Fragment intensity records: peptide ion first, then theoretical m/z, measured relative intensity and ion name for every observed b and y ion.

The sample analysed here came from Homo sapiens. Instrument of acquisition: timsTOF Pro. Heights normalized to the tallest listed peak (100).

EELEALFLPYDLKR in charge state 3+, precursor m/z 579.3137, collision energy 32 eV
- 259.092   11 <b2>
- 372.177   18 <b3>
- 396.224   24 <y6(2+)>
- 416.298   31 <y3>
- 452.766   13 <y7(2+)>
- 501.219   4 <b4>
- 526.300   12 <y8(2+)>
- 531.325   16 <y4>
- 572.256   16 <b5>
- 618.361   12 <y10(2+)>
- 682.882   15 <y11(2+)>
- 685.340   20 <b6>
- 694.388   37 <y5>
- 781.411   7 <b13(2+)>
- 791.441   100 <y6>
- 904.525   10 <y7>
- 1042.546   9 <b9>
- 1051.594   5 <y8>
- 1164.678   5 <y9>
- 1235.715   7 <y10>

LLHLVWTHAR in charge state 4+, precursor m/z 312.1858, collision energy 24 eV
- 246.156   11 <y2>
- 364.234   49 <b3>
- 383.215   49 <y3>
- 385.209   41 <y6(2+)>
- 484.263   100 <y4>
- 670.342   91 <y5>
- 769.410   53 <y6>
- 882.494   15 <y7>

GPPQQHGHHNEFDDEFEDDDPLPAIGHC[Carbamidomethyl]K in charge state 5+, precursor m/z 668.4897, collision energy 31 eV
- 307.143   39 <y2>
- 391.703   41 <y7(2+)>
- 444.202   7 <y3>
- 496.771   36 <y9(2+)>
- 501.224   50 <y4>
- 508.251   23 <b5>
- 610.271   31 <b11(2+)>
- 614.308   15 <y5>
- 669.311   44 <y12(2+)>
- 685.345   21 <y6>
- 733.833   8 <y13(2+)>
- 741.319   60 <b13(2+)>
- 782.398   44 <y7>
- 798.832   100 <b14(2+)>
- 839.391   8 <b8>
- 863.354   15 <b15(2+)>
- 895.482   7 <y8>
- 936.888   37 <b16(2+)>
- 992.535   34 <y9>
- 1001.409   11 <b17(2+)>